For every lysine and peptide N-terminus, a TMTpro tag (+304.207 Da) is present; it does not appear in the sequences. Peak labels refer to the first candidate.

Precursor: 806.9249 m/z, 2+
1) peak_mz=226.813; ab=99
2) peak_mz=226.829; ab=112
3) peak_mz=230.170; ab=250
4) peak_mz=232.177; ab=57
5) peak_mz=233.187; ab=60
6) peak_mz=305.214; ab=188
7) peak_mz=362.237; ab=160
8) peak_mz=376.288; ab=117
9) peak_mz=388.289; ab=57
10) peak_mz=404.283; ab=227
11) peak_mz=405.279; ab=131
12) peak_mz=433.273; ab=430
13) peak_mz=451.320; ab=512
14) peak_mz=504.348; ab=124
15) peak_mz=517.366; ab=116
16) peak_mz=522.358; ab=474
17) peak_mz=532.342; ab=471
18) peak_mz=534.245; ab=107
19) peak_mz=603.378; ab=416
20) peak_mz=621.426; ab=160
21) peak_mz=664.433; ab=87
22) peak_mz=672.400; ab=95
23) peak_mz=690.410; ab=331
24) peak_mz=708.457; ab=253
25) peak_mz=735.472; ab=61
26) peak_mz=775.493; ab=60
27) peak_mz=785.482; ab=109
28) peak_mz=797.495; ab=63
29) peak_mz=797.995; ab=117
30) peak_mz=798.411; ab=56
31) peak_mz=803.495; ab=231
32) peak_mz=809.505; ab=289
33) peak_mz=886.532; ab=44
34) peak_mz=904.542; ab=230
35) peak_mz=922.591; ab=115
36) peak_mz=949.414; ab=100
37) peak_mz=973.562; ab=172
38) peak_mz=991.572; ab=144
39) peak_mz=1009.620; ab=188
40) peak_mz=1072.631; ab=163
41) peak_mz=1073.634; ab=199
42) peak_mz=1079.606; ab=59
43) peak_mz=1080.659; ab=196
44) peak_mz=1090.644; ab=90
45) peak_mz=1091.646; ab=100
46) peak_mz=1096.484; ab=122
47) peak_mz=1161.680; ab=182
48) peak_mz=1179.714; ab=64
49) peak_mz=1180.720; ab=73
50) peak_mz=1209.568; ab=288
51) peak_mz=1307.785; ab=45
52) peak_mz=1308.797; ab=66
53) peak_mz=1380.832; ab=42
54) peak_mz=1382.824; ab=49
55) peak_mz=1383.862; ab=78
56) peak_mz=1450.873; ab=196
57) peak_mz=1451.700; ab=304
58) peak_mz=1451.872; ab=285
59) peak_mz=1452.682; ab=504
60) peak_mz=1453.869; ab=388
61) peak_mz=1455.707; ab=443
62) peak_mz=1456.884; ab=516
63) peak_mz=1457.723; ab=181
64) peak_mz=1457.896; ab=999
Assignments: 534.245 (y4+) | 949.414 (y8+) | 1096.484 (y9+) | 1209.568 (y10+) | 404.283 (b1+) | 517.366 (b2+) | 664.433 (b3+) | 735.472 (b4+) | 1079.606 (b7+) | 376.288 (a1+) | 798.411 (p-NH3++) | 305.214 (tag ion)
Leading candidate: VLFAQSEMNNR, 0.90
Modified residues: only the fixed ones | Chemical formula: C63[13C]7H114N18[15N]2O21S | Monoisotopic mass: 1611.8364 Da | Matched intensity: 12% | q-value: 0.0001 | Protein match: DNA gyrase subunit A (gyrA, Q6MRR7) | Protein's organism: Bdellovibrio bacteriovorus | Neutral mass: 1611.835 Da
Probable co-eluting peptide: GAVASLTSVAK (2+), giving 433.273 (b2+) | 451.320 (y1+) | 522.358 (y2+) | 532.342 (b3+) | 603.378 (b4+) | 621.426 (y3+) | 690.410 (b5+) | 708.457 (y4+) | 803.495 (b6+) | 809.505 (y5+) | 904.542 (b7+) | 922.591 (y6+) | 991.572 (b8+) | 1009.620 (y7+) | 1080.659 (y8+) | 1090.644 (b9+) | 1161.680 (b10+)

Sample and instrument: Origin (species): Bdellovibrio bacteriovorus HD100. The enzyme used for digestion was trypsin. The peptides were measured on Orbitrap Fusion Lumos.